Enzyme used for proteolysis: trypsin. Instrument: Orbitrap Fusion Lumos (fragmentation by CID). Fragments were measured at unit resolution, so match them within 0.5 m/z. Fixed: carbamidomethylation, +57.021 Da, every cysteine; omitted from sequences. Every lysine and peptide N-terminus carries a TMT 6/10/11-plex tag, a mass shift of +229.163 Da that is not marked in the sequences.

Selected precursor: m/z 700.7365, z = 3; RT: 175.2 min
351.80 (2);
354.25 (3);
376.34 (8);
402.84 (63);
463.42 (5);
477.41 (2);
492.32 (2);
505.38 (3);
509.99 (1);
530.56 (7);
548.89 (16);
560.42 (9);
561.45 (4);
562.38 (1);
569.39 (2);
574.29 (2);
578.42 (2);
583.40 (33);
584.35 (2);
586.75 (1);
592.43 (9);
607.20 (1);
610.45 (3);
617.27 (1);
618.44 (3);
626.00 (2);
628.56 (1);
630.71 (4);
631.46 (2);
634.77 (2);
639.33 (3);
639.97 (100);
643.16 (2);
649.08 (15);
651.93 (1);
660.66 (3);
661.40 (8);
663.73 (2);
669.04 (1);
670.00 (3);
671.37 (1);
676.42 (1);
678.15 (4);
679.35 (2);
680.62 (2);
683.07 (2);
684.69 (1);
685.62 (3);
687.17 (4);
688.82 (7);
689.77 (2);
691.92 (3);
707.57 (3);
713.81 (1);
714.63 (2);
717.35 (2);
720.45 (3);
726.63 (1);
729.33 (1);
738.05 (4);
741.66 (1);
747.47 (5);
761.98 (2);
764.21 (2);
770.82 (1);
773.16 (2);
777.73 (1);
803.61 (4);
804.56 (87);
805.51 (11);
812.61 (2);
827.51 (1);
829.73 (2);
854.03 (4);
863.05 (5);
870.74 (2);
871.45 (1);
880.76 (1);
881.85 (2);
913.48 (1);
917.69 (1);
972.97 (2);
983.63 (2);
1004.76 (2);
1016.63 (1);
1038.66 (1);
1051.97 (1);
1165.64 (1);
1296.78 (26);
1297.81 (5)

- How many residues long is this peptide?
  It contains 16 residues.

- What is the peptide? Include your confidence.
  MAASAPPQISLPPFSK (almost certain)

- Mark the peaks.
  354.25 y_4++, 376.34 y_1, 402.84 y_5++, 463.42 y_2, 492.32 b_8++, 548.89 b_9++, 583.40 b_10-H2O++, 592.43 b_10++ or y_3-H2O, 610.45 y_3, 639.97 b_11-H2O++, 649.08 b_11++, 661.40 b_5, 707.57 y_4, 720.45 y_11++, 804.56 y_5, 805.51 y_5 M+1, 854.03 b_15-H2O++, 863.05 b_15++, 870.74 y_15++, 983.63 b_8, 1296.78 b_11, 1297.81 b_11 M+1